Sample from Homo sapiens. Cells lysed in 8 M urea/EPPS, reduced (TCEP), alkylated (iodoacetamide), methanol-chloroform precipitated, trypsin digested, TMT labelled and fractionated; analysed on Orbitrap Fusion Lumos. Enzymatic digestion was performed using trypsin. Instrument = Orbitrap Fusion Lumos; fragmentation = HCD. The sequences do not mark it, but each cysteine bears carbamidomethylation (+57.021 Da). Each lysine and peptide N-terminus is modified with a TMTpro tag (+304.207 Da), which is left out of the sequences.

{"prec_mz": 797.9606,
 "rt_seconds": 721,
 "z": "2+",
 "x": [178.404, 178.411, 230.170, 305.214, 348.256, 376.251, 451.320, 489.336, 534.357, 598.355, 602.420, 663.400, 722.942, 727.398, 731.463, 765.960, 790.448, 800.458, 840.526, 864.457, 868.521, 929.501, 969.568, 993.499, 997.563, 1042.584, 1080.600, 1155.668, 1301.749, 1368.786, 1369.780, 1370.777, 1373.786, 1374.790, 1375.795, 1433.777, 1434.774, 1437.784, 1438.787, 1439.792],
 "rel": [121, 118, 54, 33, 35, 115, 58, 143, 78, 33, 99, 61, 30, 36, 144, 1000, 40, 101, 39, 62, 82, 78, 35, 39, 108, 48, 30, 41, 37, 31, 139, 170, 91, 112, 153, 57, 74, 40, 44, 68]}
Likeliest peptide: ALIEHEM(+15.99)K [0.99]
Modified residues: oxidation on M7 | Calculated mass: 1593.9046 Da | Error: +1.3 ppm | Taxon: Homo sapiens
Annotated peaks: 765.960: precursor-64^2+ | 731.463: b4 | 489.336: b2 | 376.251: b1 | 997.563: b6 | 800.458: y4-64 | 602.420: b3 | 868.521: b5 | 929.501: y5-64 | 534.357: y2-64 | 864.457: y4 | 663.400: y3-64 | 451.320: y1 | 1042.584: y6-64 | 1155.668: y7-64 | 993.499: y5 | 840.526: a5 | 727.398: y3 | 969.568: a6 | 348.256: a1 | 305.214: whole tag | 598.355: y2 | 1080.600: b7-64